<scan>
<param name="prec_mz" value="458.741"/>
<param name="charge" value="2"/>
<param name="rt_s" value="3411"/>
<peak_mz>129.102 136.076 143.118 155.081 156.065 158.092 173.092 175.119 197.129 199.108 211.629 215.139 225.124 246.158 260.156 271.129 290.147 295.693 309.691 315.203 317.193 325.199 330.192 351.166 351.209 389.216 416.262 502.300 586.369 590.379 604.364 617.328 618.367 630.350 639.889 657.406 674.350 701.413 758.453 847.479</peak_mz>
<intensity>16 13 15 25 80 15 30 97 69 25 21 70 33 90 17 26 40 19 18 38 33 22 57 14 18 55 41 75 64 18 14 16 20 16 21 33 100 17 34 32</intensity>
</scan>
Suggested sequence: ELGDLVDR (confidence 0.99)
Calculated mass: 915.4662 Da
Share of listed intensity explained: 34%
Backbone bonds with an ion: 6 of 7
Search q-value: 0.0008
Species: Mycobacterium tuberculosis
Neutral mass: 915.467 Da
Order taken from the database: E1-L2
Fragment matches:
  158.092 y1-NH3
  175.119 y1
  215.139 a2
  225.124 b2-H2O
  290.147 y2
  389.216 y3
  502.300 y4
  617.328 y5
  674.350 y6

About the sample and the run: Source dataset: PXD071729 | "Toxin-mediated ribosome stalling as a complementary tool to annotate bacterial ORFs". organism=Mycobacterium tuberculosis H37Rv. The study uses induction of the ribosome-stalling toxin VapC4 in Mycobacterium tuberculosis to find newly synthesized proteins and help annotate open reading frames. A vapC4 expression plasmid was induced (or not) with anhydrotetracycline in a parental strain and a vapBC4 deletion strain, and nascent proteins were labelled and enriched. Digestion enzyme: trypsin. Acquisition was done on Orbitrap Eclipse.